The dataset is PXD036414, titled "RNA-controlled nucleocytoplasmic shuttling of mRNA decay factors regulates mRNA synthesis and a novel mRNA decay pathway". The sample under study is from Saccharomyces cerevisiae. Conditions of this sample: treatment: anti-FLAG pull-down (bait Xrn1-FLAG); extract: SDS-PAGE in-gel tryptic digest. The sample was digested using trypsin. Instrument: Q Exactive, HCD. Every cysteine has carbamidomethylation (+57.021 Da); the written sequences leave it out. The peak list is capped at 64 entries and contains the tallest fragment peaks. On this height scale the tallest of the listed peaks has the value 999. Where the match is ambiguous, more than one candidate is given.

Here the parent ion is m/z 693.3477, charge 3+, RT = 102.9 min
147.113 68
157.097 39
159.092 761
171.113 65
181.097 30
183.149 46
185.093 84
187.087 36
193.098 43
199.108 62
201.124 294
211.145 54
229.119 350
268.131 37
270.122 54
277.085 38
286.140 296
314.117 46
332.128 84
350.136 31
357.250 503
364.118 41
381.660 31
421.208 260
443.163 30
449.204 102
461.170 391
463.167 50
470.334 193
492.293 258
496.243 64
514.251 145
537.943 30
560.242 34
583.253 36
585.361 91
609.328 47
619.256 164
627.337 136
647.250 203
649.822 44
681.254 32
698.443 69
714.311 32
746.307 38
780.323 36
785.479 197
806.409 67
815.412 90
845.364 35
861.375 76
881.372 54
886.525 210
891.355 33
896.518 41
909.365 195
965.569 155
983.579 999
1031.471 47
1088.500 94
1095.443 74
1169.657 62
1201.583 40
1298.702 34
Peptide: VEGYPSM[Oxidation]EWPTSLDIPLK
Estimated probability: 99%
PTMs: oxidation on M7
Formula: C95H144N20O30S
Calculated mass: 2077.0078 Da
Precursor mass error: +6.5 ppm
Share of listed intensity explained: 87%
Bond coverage: 13 of 17
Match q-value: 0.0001
From protein: RNA polymerase-associated protein CTR9 (CTR9, P89105)
Taxon: Saccharomyces cerevisiae
Assignments: 147.11 y1+, 357.25 y3+, 470.33 y4+, 585.36 y5+, 698.44 y6+, 785.48 y7+, 886.53 y8+, 983.58 y9+, 492.29 y9++, 1169.66 y10+, 1298.70 y11+, 815.41 y14++, 229.12 b2+, 286.14 b3+, 449.20 b4+, 780.32 b7+, 909.37 b8+, 1095.44 b9+, 965.57 y9-H2O+, 806.41 y14-H2O++, 268.13 b3-H2O+, 845.36 b8-CH4SO+, 891.36 b8-H2O+, 201.12 a2+, 421.21 a4+, 881.37 a8+, 157.10 internal PS-CO, 171.11 internal PT-CO, 181.10 internal PT-H2O, 183.15 internal IP-CO, 185.09 internal PS, 199.11 internal PT, 211.15 internal IP, 277.09 internal M[Oxidation]E, 314.12 internal PSM[Oxidation]-H2O, 332.13 internal PSM[Oxidation], 350.14 internal EGY, 364.12 internal SM[Oxidation]E, 461.17 internal PSM[Oxidation]E, 463.17 internal M[Oxidation]EW, 514.25 internal PTSLD, 627.34 internal PTSLDI, 647.25 internal PSM[Oxidation]EW, 159.09 W immonium